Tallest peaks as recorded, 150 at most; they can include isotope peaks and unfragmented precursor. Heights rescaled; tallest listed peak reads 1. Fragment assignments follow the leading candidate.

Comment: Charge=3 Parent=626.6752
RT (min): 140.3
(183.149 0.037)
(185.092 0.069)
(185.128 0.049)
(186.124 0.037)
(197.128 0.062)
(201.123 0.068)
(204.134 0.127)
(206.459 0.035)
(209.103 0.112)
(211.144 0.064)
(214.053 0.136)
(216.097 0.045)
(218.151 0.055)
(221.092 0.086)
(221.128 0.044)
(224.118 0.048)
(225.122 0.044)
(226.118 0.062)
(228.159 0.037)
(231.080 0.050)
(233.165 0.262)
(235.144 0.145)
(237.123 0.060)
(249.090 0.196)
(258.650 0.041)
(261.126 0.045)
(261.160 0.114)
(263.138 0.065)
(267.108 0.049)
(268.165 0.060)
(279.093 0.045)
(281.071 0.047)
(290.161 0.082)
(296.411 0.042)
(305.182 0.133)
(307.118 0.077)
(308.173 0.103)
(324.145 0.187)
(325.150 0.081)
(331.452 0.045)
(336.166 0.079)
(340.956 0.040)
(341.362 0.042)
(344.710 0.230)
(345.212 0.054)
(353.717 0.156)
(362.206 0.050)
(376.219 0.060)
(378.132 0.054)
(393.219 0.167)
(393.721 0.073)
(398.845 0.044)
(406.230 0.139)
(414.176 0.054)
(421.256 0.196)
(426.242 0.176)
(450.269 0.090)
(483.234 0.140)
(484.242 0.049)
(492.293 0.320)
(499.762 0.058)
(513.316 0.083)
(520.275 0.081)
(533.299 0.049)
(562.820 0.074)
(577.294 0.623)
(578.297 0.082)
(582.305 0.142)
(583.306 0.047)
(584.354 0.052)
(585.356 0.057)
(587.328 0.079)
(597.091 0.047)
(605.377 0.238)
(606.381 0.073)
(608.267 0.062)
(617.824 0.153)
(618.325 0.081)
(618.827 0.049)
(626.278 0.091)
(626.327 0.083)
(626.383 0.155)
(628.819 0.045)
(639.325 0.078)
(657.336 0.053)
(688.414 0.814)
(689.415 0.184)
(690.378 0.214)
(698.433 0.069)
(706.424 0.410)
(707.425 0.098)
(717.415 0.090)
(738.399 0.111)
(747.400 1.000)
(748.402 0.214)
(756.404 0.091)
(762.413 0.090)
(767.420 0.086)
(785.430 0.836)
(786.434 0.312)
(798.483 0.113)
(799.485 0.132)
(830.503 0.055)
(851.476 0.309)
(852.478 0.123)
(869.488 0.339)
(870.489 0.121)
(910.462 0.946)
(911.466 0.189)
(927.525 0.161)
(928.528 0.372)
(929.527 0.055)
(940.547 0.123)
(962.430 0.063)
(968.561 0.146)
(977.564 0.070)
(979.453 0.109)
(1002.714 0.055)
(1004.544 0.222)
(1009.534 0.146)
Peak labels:
* 218.151 = y2
* 305.182 = y3
* 406.230 = y4
* 520.275 = y5
* 577.294 = y6
* 690.378 = y7
* 747.400 = y8
* 910.462 = y9
* 1009.534 = y10
* 209.103 = b2
* 308.173 = b3
* 421.256 = b4
* 492.293 = b5
* 605.377 = b6
* 706.424 = b7
* 353.717 = b7++
* 869.488 = b8
* 968.561 = b9
* 201.123 = y2-NH3
* 290.161 = b3-H2O
* 688.414 = b7-H2O
* 344.710 = b7-H2O++
* 851.476 = b8-H2O
* 426.242 = b8-H2O++
* 185.128 = internal IA
* 216.097 = internal NT
* 221.092 = internal YG
* 235.144 = internal YV-CO
* 263.138 = internal YV
* 345.212 = b7-H2O++ iso1
* 578.297 = y6 iso1
* 606.381 = b6 iso1
* 689.415 = b7-H2O iso1
* 707.425 = b7 iso1
* 748.402 = y8 iso1
* 852.478 = b8-H2O iso1
* 870.489 = b8 iso1
* 911.466 = y9 iso1
Suggested sequence: HAVIALTYVYGIGNTSAK
Assignment confidence: very strong
Modifications: none
Chemical formula: C86H136N22O25
Share of listed intensity explained: 52%
Backbone bonds with an ion: 15 of 17
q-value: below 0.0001
Protein: Small ribosomal subunit protein uS13 (rpsM, Q8KAJ5)
Precursor neutral mass: 1877.004 Da
Order not fixed by the main ion series: H1-A2, A17-K18
Probable co-eluting peptide: LFTM(+15.99)LGENGIPTHFVGK (3+), giving y2 204.134, b2 261.160, b3 362.206, y4 450.269, y5 587.328, y7 785.430, b9 979.453

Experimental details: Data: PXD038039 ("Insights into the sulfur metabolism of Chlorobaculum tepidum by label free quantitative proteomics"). Sampled organism(s): Chlorobaculum tepidum TLS. Sample conditions: material: whole cell lysate; time: 40 hours post incubation. For digestion, trypsin was used. Acquired with HCD fragmentation.